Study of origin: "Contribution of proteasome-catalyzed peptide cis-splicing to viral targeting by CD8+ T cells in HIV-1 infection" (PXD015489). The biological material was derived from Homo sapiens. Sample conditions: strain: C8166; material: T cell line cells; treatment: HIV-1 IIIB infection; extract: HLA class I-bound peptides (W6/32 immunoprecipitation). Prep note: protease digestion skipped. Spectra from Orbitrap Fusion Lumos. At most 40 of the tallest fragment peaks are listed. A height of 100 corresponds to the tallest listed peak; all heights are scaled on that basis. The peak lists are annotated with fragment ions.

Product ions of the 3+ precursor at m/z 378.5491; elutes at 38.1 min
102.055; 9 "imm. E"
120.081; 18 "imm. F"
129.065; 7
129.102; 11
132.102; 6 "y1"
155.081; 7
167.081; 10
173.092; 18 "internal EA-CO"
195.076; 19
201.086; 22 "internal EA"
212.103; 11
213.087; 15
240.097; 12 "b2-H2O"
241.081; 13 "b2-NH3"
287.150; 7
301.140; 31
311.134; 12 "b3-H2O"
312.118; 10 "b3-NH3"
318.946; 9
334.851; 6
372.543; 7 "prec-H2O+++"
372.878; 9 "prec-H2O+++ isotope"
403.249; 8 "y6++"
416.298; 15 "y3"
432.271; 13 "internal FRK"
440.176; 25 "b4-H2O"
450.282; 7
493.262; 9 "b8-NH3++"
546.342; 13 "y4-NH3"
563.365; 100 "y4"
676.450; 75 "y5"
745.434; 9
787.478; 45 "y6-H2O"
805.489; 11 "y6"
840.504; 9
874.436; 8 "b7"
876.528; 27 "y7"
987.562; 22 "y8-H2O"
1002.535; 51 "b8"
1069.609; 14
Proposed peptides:
1. QEAELFRKI - 99%
PTMs: none | Cleavages seen: 7 of 8 | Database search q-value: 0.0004 | Organism: Homo sapiens | Measured neutral mass: 1132.625 Da